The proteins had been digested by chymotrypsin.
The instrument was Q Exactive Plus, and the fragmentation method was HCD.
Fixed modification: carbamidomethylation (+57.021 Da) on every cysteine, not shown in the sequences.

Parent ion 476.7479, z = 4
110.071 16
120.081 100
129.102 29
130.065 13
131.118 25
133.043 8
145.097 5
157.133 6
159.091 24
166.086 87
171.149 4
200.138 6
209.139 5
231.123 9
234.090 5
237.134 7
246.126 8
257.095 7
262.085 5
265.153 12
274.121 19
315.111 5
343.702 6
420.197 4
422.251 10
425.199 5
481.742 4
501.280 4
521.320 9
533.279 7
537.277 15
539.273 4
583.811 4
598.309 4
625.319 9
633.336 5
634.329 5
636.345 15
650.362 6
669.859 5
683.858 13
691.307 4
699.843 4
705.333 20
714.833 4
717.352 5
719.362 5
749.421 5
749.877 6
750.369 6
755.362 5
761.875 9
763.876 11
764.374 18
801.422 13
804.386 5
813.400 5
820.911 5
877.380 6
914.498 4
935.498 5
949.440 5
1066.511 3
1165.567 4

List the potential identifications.
ICTAKTEWLDGKHVVF
Posterior probability: 99%

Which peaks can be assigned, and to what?
m/z 110.071: Imm-H
m/z 120.081: Imm-F
m/z 133.043: Imm-C(cam)
m/z 159.091: Imm-W
m/z 166.086: y(1)+
m/z 200.138: internal-AK
m/z 209.139: internal-HV-CO
m/z 234.090: internal-CT-CO
m/z 237.134: internal-HV
m/z 246.126: a(2)+
m/z 262.085: internal-CT
m/z 265.153: y(2)+
m/z 274.121: b(2)+
m/z 343.702: y(6)++
m/z 422.251: internal-GKHV
m/z 501.280: y(4)+
m/z 761.875: b(13)-H2O++
m/z 801.422: y(7)+
m/z 804.386: b(7)+
m/z 914.498: y(8)+

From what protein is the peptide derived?
Peptidyl-prolyl cis-trans isomerase A (PPIA, P62937), residues 114 to 129.

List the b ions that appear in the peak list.
b2 and b7.

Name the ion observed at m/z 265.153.
What appears at m/z 265.153 is y(2)+, namely the last 2 residues (VF), charge 1+.

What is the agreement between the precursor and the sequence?
Computed m/z 476.7488, giving -1.9 ppm error.